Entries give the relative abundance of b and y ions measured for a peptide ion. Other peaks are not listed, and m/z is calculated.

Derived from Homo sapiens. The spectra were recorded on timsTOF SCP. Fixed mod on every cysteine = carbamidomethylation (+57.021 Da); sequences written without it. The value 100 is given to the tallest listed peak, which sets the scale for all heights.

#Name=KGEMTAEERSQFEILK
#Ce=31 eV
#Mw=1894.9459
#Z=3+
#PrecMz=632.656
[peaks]
#1 [260.197,30] "y2"
#2 [315.166,11] "b3"
#3 [373.281,45] "y3"
#4 [446.207,39] "b4"
#5 [510.795,56] "y8++"
#6 [547.254,83] "b5"
#7 [575.317,67] "y9++"
#8 [618.292,70] "b6"
#9 [624.288,100] "b11++"
#10 [675.357,70] "y11++"
#11 [697.822,60] "b12++"
#12 [725.880,62] "y12++"
#13 [747.334,40] "b7"
#14 [762.343,76] "b13++"
#15 [777.451,56] "y6"
#16 [791.401,73] "y13++"
#17 [818.885,68] "b14++"
#18 [855.922,52] "y14++"
#19 [864.483,55] "y7"
#20 [875.427,86] "b15++"
#21 [884.433,54] "y15++"
#22 [1278.669,94] "y10"

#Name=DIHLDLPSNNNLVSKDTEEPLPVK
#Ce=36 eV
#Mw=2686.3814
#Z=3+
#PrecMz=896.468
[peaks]
#1 [343.234,26] "y3"
#2 [479.261,81] "b4"
#3 [553.371,72] "y5"
#4 [617.297,80] "b11++"
#5 [621.832,91] "y11++"
#6 [707.372,64] "b6"
#7 [891.457,100] "b8"
#8 [1173.085,61] "b21++"

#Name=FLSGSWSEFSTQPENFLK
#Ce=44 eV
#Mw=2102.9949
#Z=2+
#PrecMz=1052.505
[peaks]
#1 [405.213,59] "b4"
#2 [492.245,66] "b5"
#3 [678.325,100] "b6"
#4 [747.404,79] "y6"
#5 [765.357,67] "b7"
#6 [875.462,75] "y7"
#7 [894.399,18] "b8"
#8 [1041.468,39] "b9"
#9 [1063.542,54] "y9"
#10 [1128.500,17] "b10"
#11 [1210.610,57] "y10"
#12 [1426.685,69] "y12"

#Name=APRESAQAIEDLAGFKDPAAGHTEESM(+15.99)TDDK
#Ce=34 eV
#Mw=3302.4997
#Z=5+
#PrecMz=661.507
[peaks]
#1 [262.140,44] "y2"
#2 [271.140,40] "b5++"
#3 [370.688,35] "b7++"
#4 [377.167,62] "y3"
#5 [406.206,100] "b8++"
#6 [454.241,22] "b4"
#7 [478.214,46] "y4"
#8 [541.273,41] "b5"
#9 [604.740,41] "y10++"
#10 [612.310,93] "b6"
#11 [625.250,43] "y5"
#12 [633.251,42] "y11++"
#13 [712.282,35] "y6"
#14 [740.369,68] "b7"
#15 [752.815,37] "y14++"
#16 [810.328,61] "y15++"
#17 [811.406,68] "b8"
#18 [841.324,20] "y7"
#19 [874.376,13] "y16++"
#20 [900.450,49] "b17++"
#21 [924.490,12] "b9"
#22 [976.421,24] "y18++"
#23 [1011.939,24] "y19++"
#24 [1071.415,35] "y9"

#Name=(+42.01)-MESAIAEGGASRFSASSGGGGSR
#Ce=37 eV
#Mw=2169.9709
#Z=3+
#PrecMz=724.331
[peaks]
#1 [303.101,45] "b2"
#2 [390.133,93] "b3"
#3 [433.215,30] "y5"
#4 [461.170,34] "b4"
#5 [490.237,38] "y6"
#6 [563.273,27] "y12++"
#7 [574.254,62] "b5"
#8 [577.269,22] "y7"
#9 [606.789,36] "y13++"
#10 [642.308,56] "y14++"
#11 [645.291,26] "b6"
#12 [664.301,26] "y8"
#13 [670.819,25] "y15++"
#14 [675.311,28] "b13++"
#15 [699.329,100] "y16++"
#16 [735.338,37] "y9"
#17 [763.851,45] "y17++"
#18 [799.369,86] "y18++"
#19 [822.370,18] "y10"
#20 [855.911,65] "y19++"
#21 [891.430,39] "y20++"
#22 [934.946,40] "y21++"
#23 [969.438,26] "y11"
#24 [999.467,36] "y22++"

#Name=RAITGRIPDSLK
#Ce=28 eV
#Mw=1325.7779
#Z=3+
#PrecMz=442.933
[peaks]
#1 [260.197,56] "y2"
#2 [328.204,56] "b6++"
#3 [341.230,29] "b3"
#4 [347.229,33] "y3"
#5 [442.277,25] "b4"
#6 [443.261,39] "y8++"
#7 [462.256,5] "y4"
#8 [490.785,100] "b9++"
#9 [499.299,47] "b5"
#10 [534.301,51] "b10++"
#11 [559.309,27] "y5"
#12 [1067.596,28] "b10"

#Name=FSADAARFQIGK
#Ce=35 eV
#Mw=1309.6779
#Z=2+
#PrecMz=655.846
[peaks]
#1 [317.218,100] "y3"
#2 [421.172,51] "b4"
#3 [492.209,40] "b5"
#4 [563.246,33] "b6"
#5 [592.345,43] "y5"
#6 [719.347,56] "b7"
#7 [748.446,56] "y6"
#8 [819.484,21] "y7"
#9 [866.416,56] "b8"
#10 [890.521,60] "y8"
#11 [994.474,49] "b9"
#12 [1005.548,13] "y9"
#13 [1076.585,57] "y10"
#14 [1107.558,48] "b10"
#15 [1163.617,72] "y11"
#16 [1164.580,47] "b11"

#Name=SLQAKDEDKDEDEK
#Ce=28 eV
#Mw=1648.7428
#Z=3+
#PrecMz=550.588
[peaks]
#1 [329.182,89] "b3"
#2 [444.209,52] "b8++"
#3 [520.225,60] "y4"
#4 [565.770,45] "b10++"
#5 [635.252,100] "y5"
#6 [643.341,48] "b6"
#7 [687.805,76] "b12++"
#8 [725.321,31] "y12++"
#9 [763.347,40] "y6"
#10 [772.384,50] "b7"
#11 [887.411,37] "b8"

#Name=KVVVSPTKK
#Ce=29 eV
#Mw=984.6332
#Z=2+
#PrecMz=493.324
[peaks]
#1 [228.171,22] "b2"
#2 [275.208,30] "y2"
#3 [327.239,26] "b3"
#4 [376.255,34] "y3"
#5 [426.307,23] "b4"
#6 [473.308,45] "y4"
#7 [513.340,32] "b5"
#8 [560.340,27] "y5"
#9 [659.409,27] "y6"
#10 [711.440,37] "b7"
#11 [758.477,100] "y7"
#12 [839.535,23] "b8"
#13 [857.545,24] "y8"

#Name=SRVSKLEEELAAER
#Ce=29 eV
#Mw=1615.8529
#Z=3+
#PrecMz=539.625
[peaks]
#1 [343.209,51] "b3"
#2 [375.199,26] "y3"
#3 [400.735,59] "b7++"
#4 [430.241,57] "b4"
#5 [446.236,95] "y4"
#6 [465.256,42] "b8++"
#7 [529.777,84] "b9++"
#8 [530.269,100] "y9++"
#9 [558.336,55] "b5"
#10 [559.320,60] "y5"
#11 [688.362,49] "y6"
#12 [800.462,38] "b7"
#13 [817.405,25] "y7"
#14 [946.448,42] "y8"
#15 [1059.532,40] "y9"

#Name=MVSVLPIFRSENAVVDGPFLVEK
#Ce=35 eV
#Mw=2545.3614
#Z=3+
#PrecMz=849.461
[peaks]
#1 [318.148,59] "b3"
#2 [417.217,48] "b4"
#3 [502.277,100] "y9++"
#4 [530.301,49] "b5"
#5 [722.884,60] "b13++"
#6 [772.419,67] "b14++"
#7 [789.451,47] "y7"
#8 [830.439,79] "y15++"
#9 [904.477,86] "y8"
#10 [960.515,29] "y17++"
#11 [1003.546,45] "y9"
#12 [1009.041,88] "y18++"
#13 [1065.583,71] "y19++"
#14 [1086.580,27] "b20++"
#15 [1158.634,64] "y21++"
#16 [1173.651,52] "y11"

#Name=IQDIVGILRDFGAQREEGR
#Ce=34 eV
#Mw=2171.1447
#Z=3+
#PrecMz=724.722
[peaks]
#1 [232.140,84] "y2"
#2 [490.226,73] "y4"
#3 [525.260,70] "y9++"
#4 [717.366,79] "y12++"
#5 [739.435,56] "b7"
#6 [802.419,77] "y14++"
#7 [966.008,51] "y17++"
#8 [971.013,100] "b17++"
#9 [1123.647,16] "b10"

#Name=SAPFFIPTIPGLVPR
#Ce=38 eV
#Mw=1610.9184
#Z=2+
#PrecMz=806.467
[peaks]
#1 [256.129,28] "b3"
#2 [272.172,17] "y2"
#3 [403.198,20] "b4"
#4 [541.346,16] "y5"
#5 [550.266,61] "b5"
#6 [638.398,35] "y6"
#7 [663.350,38] "b6"
#8 [751.482,35] "y7"
#9 [760.403,9] "b7"
#10 [852.530,14] "y8"
#11 [949.583,100] "y9"
#12 [974.535,30] "b9"
#13 [1062.667,21] "y10"
#14 [1209.735,19] "y11"
#15 [1356.804,15] "y12"

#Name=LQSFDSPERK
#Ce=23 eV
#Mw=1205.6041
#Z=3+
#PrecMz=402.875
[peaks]
#1 [265.158,51] "y4++"
#2 [303.214,100] "y2"
#3 [308.674,43] "y5++"
#4 [366.188,39] "y6++"
#5 [432.257,22] "y3"
#6 [439.722,8] "y7++"
#7 [483.238,51] "y8++"
#8 [529.309,88] "y4"
#9 [530.757,57] "b9++"
#10 [547.267,50] "y9++"
#11 [616.341,27] "y5"
#12 [731.368,39] "y6"
#13 [965.469,26] "y8"